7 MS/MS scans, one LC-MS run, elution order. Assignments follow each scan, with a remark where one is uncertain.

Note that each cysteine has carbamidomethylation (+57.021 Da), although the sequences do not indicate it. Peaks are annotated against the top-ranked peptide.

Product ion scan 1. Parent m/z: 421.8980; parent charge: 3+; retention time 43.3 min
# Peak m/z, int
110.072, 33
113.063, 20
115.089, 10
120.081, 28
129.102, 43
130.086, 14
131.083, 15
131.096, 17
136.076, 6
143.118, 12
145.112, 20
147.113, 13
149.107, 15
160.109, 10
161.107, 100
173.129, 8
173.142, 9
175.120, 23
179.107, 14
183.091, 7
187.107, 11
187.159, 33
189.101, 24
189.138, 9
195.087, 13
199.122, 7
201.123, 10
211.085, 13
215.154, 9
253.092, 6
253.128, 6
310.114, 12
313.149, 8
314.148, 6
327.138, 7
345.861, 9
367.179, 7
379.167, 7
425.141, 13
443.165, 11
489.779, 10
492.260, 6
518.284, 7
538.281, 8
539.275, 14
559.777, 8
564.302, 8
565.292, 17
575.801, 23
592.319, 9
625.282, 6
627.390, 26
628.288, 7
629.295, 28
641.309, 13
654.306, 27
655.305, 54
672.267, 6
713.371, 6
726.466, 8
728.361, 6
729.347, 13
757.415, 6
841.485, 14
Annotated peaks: y1 +K = 147.113, y6 = 627.390, y7 +V = 726.466, y8 +D = 841.485, y9(2+) +H = 489.779, y10(2+) +G = 518.284, y10(3+) = 345.861, y11(2+) +D = 575.801, y1-18 = 129.102, y1-17 = 130.086, a2 = 201.123, H immonium = 110.072
Candidates, best first:
- LDGHDVGGRPLK 99%
Modifications: none
Formula: C54H90N18O17
Mass error: -0.8 ppm

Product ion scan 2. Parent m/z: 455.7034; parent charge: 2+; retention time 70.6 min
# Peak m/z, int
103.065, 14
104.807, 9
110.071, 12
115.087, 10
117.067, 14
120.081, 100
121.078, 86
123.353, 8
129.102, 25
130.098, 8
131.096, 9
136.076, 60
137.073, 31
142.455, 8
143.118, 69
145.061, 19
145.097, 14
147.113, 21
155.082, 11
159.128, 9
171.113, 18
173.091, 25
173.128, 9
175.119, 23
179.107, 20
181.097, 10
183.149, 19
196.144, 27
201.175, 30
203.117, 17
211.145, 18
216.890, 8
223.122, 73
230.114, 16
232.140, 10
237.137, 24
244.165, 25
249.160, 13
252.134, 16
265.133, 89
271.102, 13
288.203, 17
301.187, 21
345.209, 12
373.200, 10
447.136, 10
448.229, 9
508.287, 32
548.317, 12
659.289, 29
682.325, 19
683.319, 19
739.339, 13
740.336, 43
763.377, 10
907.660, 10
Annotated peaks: no ion series assigned
Candidates, best first: none found

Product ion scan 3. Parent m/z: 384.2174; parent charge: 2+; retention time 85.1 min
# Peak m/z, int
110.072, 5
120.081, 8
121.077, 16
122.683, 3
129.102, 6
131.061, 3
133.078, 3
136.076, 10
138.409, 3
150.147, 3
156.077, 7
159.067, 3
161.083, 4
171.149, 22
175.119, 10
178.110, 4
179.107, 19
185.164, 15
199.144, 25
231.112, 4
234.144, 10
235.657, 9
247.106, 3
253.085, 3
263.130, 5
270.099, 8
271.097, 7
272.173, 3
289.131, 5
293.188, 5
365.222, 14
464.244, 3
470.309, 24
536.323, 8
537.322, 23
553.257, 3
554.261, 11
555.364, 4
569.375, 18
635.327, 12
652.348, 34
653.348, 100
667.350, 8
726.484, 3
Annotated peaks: no ion series assigned
Candidates, best first: not identified

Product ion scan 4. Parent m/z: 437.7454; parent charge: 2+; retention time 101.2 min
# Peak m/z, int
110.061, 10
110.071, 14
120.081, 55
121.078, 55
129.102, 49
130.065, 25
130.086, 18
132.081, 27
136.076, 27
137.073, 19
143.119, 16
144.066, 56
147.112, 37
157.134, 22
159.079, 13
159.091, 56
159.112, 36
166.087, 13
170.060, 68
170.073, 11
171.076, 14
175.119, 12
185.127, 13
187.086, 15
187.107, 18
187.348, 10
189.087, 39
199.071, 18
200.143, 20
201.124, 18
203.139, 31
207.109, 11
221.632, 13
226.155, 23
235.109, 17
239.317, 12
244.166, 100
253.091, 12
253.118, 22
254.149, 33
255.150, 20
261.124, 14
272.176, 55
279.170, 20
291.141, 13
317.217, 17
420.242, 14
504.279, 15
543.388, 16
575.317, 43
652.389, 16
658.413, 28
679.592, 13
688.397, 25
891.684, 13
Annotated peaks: y1 +K = 147.112, y2 +P = 244.166, y4 +PY = 504.279, y5 +A = 575.317, y6 +I = 688.397, y1-18 = 129.102, y1-17 = 130.086, y2-18 = 226.155, a2 = 272.176, Y immonium = 136.076, W immonium = 159.091
Candidates, best first:
- WIAPYPK 90%
Modifications: none
Formula: C45H63N9O9
Mass error: +1.6 ppm

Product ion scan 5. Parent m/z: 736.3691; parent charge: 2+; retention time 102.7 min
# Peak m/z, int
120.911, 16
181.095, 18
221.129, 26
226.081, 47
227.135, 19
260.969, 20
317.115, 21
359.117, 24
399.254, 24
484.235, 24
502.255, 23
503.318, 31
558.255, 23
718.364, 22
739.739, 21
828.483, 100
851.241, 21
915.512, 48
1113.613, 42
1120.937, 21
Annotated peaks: y5 = 503.318, y8 +PEV = 828.483, y9 +S = 915.512, y11 +PT = 1113.613, b3 +END = 359.117, b2-18 = 226.081
Candidates, best first:
- ENDPTSPEVSVGIK 90%
Modifications: none
Formula: C62H102N16O25
Mass error: +2.3 ppm

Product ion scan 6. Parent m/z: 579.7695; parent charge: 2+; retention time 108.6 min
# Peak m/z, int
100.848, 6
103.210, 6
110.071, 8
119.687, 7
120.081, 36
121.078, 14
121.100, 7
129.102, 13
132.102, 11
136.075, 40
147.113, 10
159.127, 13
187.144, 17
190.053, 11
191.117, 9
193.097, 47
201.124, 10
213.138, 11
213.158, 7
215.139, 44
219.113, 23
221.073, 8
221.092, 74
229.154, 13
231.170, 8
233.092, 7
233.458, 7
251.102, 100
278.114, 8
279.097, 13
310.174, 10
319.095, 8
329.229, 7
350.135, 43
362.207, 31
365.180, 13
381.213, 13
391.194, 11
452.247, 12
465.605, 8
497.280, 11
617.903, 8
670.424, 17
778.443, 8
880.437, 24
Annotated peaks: y1 +K = 147.113, y2 +Y = 310.174, y3 +A = 381.213, y4 +A = 452.247, y8 = 880.437, b2 +DY = 279.097, y1-18 = 129.102, a2 = 251.102, Y immonium = 136.075
Candidates, best first:
- DYDEAIAAYK 85%
Modifications: none
Formula: C52H75N11O19
Mass error: +0.3 ppm

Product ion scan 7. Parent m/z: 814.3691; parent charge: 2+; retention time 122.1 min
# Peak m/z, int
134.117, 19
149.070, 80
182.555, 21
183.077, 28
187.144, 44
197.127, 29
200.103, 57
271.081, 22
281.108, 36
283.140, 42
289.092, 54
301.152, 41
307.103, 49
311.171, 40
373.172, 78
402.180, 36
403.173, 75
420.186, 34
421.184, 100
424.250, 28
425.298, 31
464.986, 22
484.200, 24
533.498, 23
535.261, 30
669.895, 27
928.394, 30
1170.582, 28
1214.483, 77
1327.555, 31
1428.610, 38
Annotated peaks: y7 = 928.394, y10 +GDN = 1214.483, y11 +L = 1327.555, y12 +T = 1428.610, b2 +AQ = 200.103, b3 +T = 301.152, b2-17 = 183.077, b3-18 = 283.140
Candidates, best first:
- AQTLGDNSQMEFMR 90%
Modifications: none
Formula: C66H106N20O24S2
Mass error: +6.5 ppm

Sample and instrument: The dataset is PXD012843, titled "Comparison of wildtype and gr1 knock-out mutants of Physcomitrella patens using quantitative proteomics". The sample was sourced from Physcomitrium patens. Digestion was done with trypsin. Fragment spectra were generated by HCD and measured on Q Exactive.